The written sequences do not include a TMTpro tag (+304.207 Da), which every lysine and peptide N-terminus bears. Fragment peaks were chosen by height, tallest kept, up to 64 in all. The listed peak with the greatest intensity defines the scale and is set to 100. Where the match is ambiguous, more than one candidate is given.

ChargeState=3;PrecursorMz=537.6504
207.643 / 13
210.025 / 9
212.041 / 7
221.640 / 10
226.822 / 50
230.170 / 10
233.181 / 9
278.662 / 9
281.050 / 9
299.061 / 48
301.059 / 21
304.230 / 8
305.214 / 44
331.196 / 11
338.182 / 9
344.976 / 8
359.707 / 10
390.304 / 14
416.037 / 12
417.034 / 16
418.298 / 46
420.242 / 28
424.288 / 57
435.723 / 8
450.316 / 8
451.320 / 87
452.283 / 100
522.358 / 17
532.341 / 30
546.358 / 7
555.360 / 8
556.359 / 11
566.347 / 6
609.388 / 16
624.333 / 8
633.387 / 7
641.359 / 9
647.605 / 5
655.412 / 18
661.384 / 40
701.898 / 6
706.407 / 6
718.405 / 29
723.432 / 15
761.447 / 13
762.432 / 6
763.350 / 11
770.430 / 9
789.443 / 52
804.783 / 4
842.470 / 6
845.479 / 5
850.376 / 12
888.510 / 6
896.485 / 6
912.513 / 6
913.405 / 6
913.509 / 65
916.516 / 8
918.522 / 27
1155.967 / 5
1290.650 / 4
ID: IQDGAVNSAK
Confidence: high, 99%
Matched intensity: 35%; Backbone bonds with an ion: 9 of 9; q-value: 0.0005; From protein: Cell wall surface anchor family protein (Bd2133, Q6ML84); Location: 303-312; Residues the ladder does not order: none
Explained peaks: tag ion = 305.214, a1+ = 390.304, b1+ = 418.298, y1+ = 451.320, y2+ = 522.358, b2+ = 546.358, y3+ = 609.388, a3+ = 633.387, b3+ = 661.384, y4-NH3+ = 706.407, b4+ = 718.405, y4+ = 723.432, a5+ = 761.447, b5+ = 789.443, b6+ = 888.510

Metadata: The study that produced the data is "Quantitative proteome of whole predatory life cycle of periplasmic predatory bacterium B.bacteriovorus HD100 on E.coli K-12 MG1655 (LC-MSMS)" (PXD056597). The sample was sourced from Bdellovibrio bacteriovorus HD100. The digestion used trypsin. Mass spectrometer: Orbitrap Fusion Lumos.